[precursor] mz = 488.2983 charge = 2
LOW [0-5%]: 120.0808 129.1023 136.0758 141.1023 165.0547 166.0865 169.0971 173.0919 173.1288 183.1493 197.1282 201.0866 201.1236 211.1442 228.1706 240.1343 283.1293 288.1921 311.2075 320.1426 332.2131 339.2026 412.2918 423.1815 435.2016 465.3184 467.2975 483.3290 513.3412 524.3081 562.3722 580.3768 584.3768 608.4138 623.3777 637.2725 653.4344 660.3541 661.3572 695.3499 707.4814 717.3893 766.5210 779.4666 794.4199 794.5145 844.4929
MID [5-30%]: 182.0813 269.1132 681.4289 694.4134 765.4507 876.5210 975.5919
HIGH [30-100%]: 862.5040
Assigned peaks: 136.08 is imm Y, 141.10 is int(PA-CO), 169.10 is int(PA), 182.08 is y1, 183.15 is a2, 211.14 is b2, 228.17 is int(VK), 240.13 is int(PAA), 283.13 is y2, 339.20 is int(PAAV), 412.29 is int(AVKL), 467.30 is int(PAAVK), 524.31 is y4, 562.37 is b6-H2O, 580.38 is b6, 623.38 is y5, 694.41 is y6, 765.45 is y7, 766.52 is a8, 794.51 is b8, 844.49 is y8-H2O, 862.50 is y8, 975.59 is precursor
Top candidate: IPAAVKLTY [near certain, 99%]
Mods: none
Formula: C47H78N10O12
Precursor error: +2.0 ppm
Explained intensity: 69%
Bond coverage: 8 of 8
Source protein: E3 ubiquitin-protein ligase UBR5 (UBR5, O95071)
Protein positions: 1813-1821
Organism: Homo sapiens
Observed mass: 974.582 Da
Order taken from the database: none

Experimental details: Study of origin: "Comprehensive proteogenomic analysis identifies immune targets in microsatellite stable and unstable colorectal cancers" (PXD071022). The sample was obtained from Homo sapiens. Conditions of this sample: material: primary tumor tissue (sigmoid colon); clinical group: colon adenocarcinoma; extract: HLA class I peptides (W6/32 immunoprecipitation). The peptides went into the measurement without being digested by a protease. Spectra were acquired on Orbitrap Ascend.